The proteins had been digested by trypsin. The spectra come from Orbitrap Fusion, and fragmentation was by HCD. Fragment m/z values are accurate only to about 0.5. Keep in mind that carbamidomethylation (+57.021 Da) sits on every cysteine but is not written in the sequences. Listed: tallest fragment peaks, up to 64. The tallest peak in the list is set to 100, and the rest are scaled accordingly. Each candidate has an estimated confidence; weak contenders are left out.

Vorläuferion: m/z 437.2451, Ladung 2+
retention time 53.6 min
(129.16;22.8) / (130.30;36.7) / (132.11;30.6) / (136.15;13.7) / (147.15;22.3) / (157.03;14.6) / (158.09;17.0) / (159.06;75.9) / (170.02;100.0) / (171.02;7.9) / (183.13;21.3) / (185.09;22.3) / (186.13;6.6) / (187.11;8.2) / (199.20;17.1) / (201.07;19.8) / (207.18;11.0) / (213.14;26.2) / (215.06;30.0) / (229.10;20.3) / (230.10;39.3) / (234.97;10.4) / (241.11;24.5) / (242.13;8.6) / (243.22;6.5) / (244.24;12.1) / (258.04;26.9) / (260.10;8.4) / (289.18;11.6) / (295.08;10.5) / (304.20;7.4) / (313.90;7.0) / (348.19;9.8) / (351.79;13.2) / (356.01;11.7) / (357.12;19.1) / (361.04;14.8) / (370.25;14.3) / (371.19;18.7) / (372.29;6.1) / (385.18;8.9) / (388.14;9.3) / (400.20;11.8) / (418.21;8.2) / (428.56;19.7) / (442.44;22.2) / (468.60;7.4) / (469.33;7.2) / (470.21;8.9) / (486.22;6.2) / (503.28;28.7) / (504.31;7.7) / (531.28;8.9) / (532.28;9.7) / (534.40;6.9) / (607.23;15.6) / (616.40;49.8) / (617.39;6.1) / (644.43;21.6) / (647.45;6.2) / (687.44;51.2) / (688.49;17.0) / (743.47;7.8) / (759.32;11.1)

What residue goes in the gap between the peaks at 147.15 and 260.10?
The gap equals 112.95 and corresponds to leucine or isoleucine (L/I), which has a residue mass of 113.08.

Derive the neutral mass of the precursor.
Using (m/z − 1.00728) × 2, the mass is 872.476 Da.

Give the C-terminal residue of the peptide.
Lysine, written K.

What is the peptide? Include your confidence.
WAIDQLK (confidence 0.99)

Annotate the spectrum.
y1 (147.15); y2 (260.10); y3 (388.14); y4 (503.28); y5 (616.40); y6 (687.44); b2 (258.04); b3 (371.19); y1-H2O (129.16); y3-H2O (370.25); a2 (230.10); b3 iso1 (372.29); y4 iso1 (504.31); y5 iso1 (617.39); y6 iso1 (688.49)

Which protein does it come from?
Uncharacterized protein (BK022_27070, A0A1S1NQN7), residues 109 to 115; it is shared, with other genes numbering 1.